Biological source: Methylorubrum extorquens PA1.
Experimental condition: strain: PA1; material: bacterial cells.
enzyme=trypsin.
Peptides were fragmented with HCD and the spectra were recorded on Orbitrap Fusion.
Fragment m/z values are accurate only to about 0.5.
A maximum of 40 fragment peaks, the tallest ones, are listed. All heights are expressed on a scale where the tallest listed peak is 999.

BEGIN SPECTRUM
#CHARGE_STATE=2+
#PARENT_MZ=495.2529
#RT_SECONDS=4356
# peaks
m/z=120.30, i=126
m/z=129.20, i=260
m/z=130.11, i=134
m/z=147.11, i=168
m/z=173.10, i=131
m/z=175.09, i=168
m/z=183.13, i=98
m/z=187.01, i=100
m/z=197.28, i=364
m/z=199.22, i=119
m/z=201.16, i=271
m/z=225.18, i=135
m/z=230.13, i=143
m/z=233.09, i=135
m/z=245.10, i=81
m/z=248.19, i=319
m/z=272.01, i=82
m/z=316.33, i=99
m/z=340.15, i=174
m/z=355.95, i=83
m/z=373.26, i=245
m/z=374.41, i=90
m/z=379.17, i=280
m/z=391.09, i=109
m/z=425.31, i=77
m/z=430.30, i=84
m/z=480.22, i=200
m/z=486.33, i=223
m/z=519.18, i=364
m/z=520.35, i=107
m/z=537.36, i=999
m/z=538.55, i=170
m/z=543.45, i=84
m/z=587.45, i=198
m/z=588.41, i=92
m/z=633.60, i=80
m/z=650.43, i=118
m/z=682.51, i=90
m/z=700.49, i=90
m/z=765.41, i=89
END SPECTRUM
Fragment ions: 147.11 y1 +K; 248.19 y2 +T; 379.17 y3 +M; 480.22 y4 +T; 537.36 y5 +G; 650.43 y6 +L; 765.41 y7 +D; 225.18 b2 +(-17.03)-QL; 340.15 b3 +D; 129.20 y1-H2O; 230.13 y2-H2O; 197.28 a2; 425.31 a4; 486.33 precursor-H2O++; 538.55 y5 M+1
Interpretation: (-17.03)-QLDLGTMTK, probability 99%
Theoretical neutral mass: 988.4899 Da | Precursor error: +1.3 ppm | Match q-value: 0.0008 | Observed mass: 988.491 Da | Order not fixed by the main ion series: Q1-L2